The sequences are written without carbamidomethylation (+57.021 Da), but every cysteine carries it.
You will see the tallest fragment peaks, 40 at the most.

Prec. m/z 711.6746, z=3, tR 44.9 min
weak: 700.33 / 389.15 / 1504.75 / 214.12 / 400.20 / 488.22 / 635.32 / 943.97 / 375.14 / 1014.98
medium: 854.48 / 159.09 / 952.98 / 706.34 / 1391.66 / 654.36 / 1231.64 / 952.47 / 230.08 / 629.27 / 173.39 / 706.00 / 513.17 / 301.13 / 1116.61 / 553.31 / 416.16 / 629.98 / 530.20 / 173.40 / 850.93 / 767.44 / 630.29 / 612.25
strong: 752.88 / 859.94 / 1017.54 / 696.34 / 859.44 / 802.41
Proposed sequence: DNWNVICDVYSITSYKR
Reliability: very strong
Next best: none close
PTMs: only the fixed ones | Calculated mass: 2131.9997 Da | Bond coverage: 12 of 16 | Organism: Ferrimicrobium acidiphilum | Measured neutral mass: 2132.002 Da
Ion assignments: y4 = 553.31, y5 = 654.36, y6 = 767.44, y7 = 854.48, y8 = 1017.54, y9 = 1116.61, y10 = 1231.64, y11 = 1391.66, y11 2+ = 696.34, y12 = 1504.75, y12 2+ = 752.88, y13 2+ = 802.41, y14 2+ = 859.44, y15 2+ = 952.47, y15 3+ = 635.32, b2 = 230.08, b3 = 416.16, b4 = 530.20, b5 = 629.27, y14-NH3 2+ = 850.93, y15-NH3 2+ = 943.97, b4-NH3 = 513.17, b5-NH3 = 612.25, precursor-NH3 3+ = 706.00, NV internal = 214.12, NW internal = 301.13, CDV internal = 375.14, ICD internal = 389.15, WNV internal = 400.20, VICD internal = 488.22, Imm-W = 159.09, precursor-NH3 3+ isotope = 706.34, y14 2+ isotope = 859.94, y15 2+ isotope = 952.98

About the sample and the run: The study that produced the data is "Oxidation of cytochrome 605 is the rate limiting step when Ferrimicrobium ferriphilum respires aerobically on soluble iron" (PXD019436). The sample was taken from Ferrimicrobium acidiphilum DSM 19497. Conditions of this sample: run type: fraction series; strain: DSM 19497; material: cells; fraction: basic reverse phase fraction 02. Peptides were produced with trypsin as the protease. Instrument and fragmentation method: Orbitrap Fusion, HCD.